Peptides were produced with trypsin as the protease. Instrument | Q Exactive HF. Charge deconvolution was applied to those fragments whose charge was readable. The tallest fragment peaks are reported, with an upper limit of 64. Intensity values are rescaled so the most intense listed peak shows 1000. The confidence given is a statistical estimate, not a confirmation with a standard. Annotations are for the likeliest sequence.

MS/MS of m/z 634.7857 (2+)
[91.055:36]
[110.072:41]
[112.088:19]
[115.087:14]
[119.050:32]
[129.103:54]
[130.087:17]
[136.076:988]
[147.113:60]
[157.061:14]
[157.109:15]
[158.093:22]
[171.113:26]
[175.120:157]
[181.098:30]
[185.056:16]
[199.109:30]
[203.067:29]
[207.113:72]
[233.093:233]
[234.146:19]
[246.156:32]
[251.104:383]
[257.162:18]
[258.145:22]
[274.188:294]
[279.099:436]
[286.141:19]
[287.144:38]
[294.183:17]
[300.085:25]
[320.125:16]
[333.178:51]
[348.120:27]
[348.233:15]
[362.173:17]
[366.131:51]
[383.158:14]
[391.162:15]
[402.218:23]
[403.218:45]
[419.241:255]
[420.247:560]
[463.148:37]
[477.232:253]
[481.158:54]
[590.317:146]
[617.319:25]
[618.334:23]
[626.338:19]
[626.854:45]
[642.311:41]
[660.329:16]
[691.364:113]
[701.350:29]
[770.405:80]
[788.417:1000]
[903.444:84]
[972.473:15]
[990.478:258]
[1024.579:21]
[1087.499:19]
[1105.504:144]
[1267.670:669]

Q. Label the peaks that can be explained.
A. y1+ = 147.113, y3+ = 333.178, y5+ = 477.232, y6+ = 590.317, y7+ = 691.364, y8+ = 788.417, y9+ = 903.444, y10+ = 990.478, y11+ = 1105.504, b2+ = 279.099, b3+ = 366.131, b4+ = 481.158, y1-H2O+ = 129.103, y1-NH3+ = 130.087, y2-H2O+ = 258.145, y8-H2O+ = 770.405, y10-H2O+ = 972.473, y11-H2O+ = 1087.499, b3-H2O+ = 348.120, b4-H2O+ = 463.148, a2+ = 251.104, int LG = 171.113, int PT-H2O = 181.098, int DS-H2O = 185.056, int PT = 199.109, int DS = 203.067, imm(Y) = 136.076

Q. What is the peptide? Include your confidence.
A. YDSDPTLGSGEK
Estimated confidence: almost certain

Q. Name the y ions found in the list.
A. y1, y3, y5, y6, y7, y8, y9, y10 and y11.

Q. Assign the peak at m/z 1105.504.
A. m/z 1105.504, ion y11+, the last 11 residues (DSDPTLGSGEK), charge 1+.